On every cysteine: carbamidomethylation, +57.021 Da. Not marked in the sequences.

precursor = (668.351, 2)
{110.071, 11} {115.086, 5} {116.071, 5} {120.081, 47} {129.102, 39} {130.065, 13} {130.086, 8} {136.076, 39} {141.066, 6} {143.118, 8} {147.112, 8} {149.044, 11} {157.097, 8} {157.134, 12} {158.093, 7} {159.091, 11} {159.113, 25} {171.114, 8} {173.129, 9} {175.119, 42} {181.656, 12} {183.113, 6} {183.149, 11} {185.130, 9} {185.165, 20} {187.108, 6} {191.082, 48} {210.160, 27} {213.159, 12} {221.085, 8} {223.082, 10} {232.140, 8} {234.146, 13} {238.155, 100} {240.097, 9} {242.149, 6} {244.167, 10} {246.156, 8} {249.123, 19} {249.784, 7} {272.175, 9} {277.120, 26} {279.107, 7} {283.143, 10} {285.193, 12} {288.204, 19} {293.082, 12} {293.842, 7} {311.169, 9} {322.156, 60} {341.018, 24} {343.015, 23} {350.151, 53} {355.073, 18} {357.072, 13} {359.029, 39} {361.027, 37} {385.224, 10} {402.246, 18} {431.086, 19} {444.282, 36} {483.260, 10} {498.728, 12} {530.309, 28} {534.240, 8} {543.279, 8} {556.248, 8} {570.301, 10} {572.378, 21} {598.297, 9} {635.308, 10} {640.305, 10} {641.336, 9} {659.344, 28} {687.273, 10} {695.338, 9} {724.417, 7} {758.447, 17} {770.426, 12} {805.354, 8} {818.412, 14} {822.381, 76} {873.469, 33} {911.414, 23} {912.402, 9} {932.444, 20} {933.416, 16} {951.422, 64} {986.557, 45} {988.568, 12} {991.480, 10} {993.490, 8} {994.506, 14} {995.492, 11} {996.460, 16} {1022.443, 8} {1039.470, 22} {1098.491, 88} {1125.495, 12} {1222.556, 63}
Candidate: YWLDADKPISK
Probability correct: 0.99
Modifications: none; Molecular formula: C63H94N14O18; Intensity explained: 21%; Bonds covered: 7 of 10; Taxon: Mycobacterium tuberculosis; Observed mass: 1334.687 Da; Stretches of unproven order: Y1-W2, A5-D6, P8-I9
Ions assigned: 129.102 [y1-H2O] | 130.086 [y1-NH3] | 136.076 [imm(Y)] | 147.112 [y1] | 159.091 [imm(W)] | 234.146 [y2] | 322.156 [a2] | 350.151 [b2] | 444.282 [y4] | 572.378 [y5] | 659.344 [precursor-H2O++] | 758.447 [y7] | 873.469 [y8] | 986.557 [y9]

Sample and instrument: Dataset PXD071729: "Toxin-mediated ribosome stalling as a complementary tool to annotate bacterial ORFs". The sample derives from Mycobacterium tuberculosis H37Rv. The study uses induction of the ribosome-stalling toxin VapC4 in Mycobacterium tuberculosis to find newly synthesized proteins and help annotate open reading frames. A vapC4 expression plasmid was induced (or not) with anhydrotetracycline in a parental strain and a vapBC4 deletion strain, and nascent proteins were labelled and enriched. Digestion enzyme: trypsin. Spectra were acquired on Orbitrap Eclipse.